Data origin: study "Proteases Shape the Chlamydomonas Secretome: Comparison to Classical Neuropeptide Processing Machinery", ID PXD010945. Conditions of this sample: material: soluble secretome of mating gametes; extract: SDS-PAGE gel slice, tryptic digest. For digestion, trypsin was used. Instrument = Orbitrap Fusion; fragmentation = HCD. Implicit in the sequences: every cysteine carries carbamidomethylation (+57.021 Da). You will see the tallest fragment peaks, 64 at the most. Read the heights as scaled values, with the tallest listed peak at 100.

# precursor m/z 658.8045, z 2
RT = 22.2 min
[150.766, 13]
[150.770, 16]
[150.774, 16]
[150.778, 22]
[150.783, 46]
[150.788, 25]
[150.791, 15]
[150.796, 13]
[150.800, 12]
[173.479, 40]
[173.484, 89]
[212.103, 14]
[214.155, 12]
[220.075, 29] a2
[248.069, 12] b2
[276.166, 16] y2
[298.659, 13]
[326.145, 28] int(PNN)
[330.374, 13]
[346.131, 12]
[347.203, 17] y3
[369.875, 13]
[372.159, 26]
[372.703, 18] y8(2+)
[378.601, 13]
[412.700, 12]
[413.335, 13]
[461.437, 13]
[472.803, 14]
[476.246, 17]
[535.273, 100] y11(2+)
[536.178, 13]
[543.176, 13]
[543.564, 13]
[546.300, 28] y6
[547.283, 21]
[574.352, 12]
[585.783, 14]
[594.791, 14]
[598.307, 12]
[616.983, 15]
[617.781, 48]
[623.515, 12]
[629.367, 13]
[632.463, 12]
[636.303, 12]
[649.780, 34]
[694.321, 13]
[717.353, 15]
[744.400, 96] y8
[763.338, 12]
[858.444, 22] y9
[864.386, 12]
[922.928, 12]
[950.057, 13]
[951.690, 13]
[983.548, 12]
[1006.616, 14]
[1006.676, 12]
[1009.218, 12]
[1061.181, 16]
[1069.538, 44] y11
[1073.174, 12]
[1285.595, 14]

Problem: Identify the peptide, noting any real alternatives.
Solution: CSPNNPTGAAATR (0.99)

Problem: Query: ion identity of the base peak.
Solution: The peak at m/z 535.273 belongs to y11(2+), i.e. the last 11 residues (PNNPTGAAATR), charge 2+.

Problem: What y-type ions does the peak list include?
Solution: y2, y3, y6, y8, y9 and y11.